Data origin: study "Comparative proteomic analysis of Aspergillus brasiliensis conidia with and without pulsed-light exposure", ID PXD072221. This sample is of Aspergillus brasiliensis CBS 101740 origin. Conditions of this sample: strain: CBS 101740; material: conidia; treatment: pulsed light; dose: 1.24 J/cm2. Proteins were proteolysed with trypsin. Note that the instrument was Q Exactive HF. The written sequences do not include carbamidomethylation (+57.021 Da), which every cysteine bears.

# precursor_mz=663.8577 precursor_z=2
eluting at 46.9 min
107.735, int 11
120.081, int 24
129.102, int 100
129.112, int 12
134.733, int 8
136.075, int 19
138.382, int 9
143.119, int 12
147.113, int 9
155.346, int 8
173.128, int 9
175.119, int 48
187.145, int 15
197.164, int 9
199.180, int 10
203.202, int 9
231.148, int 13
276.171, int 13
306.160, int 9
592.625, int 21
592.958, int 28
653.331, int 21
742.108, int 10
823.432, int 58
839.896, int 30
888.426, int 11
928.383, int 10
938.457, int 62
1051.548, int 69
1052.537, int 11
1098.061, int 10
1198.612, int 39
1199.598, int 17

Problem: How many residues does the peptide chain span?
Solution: 11 residues.

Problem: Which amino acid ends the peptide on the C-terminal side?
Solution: That is arginine (R).

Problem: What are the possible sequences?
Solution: KFLDGLYVSER, 99%

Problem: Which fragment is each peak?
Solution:
| m/z | ion |
|---|---|
| 1051.548 | y_9 |
| 938.457 | y_8 |
| 823.432 | y_7 |
| 175.119 | y_1 |
| 1198.612 | y_10 |
| 120.081 | immonium F |
| 653.331 | y_5 |
| 136.075 | immonium Y |
| 276.171 | b_2 |
| 129.112 | immonium R |

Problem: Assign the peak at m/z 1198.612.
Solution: The identity of the m/z 1198.612 peak is y_10: the last 10 residues (FLDGLYVSER), charge 1+.

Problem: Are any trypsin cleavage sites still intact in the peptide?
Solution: The sequence shows 1: after K1.

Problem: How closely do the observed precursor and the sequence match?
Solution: The m/z calculates to 663.8563, so the error is +2.2 ppm.

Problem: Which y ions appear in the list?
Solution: y1, y5, y7, y8, y9 and y10.